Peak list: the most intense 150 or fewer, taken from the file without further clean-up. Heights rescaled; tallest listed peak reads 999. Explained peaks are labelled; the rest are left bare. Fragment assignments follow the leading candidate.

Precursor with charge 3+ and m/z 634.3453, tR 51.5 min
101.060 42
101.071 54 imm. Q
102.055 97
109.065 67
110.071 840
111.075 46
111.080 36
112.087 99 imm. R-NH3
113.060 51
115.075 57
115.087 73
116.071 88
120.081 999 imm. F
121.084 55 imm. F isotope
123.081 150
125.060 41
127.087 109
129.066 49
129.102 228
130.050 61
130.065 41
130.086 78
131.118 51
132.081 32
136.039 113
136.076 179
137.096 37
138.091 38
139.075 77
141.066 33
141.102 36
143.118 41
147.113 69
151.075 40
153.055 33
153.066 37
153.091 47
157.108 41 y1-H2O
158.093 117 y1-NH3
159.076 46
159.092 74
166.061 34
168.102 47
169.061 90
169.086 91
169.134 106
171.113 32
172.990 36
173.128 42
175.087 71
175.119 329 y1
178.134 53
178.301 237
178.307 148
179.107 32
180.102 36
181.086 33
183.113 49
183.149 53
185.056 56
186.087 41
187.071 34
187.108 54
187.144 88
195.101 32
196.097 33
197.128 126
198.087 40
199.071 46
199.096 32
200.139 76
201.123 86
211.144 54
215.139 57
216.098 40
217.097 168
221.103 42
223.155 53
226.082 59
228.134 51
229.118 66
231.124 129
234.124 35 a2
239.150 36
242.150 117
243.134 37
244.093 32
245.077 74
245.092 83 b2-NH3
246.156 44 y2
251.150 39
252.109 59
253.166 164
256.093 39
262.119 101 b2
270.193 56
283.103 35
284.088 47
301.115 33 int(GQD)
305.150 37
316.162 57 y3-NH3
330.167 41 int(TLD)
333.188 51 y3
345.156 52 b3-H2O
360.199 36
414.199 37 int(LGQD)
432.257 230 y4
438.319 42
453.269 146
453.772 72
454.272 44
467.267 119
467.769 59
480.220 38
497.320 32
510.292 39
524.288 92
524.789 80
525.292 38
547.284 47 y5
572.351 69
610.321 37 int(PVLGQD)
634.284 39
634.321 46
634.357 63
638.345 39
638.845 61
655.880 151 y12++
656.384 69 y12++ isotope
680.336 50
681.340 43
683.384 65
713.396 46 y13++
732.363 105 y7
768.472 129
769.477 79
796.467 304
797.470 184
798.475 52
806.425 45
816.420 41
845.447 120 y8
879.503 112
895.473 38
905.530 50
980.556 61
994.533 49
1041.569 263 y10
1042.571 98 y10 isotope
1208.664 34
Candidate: FNTLDLRPVLGQDVSAR [99%]
Chemical formula: C83H137N25O26

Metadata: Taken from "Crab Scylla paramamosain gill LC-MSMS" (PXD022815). Taxonomy: Scylla paramamosain. The protease used was trypsin. The instrument was Orbitrap Fusion Lumos, and the fragmentation method was HCD.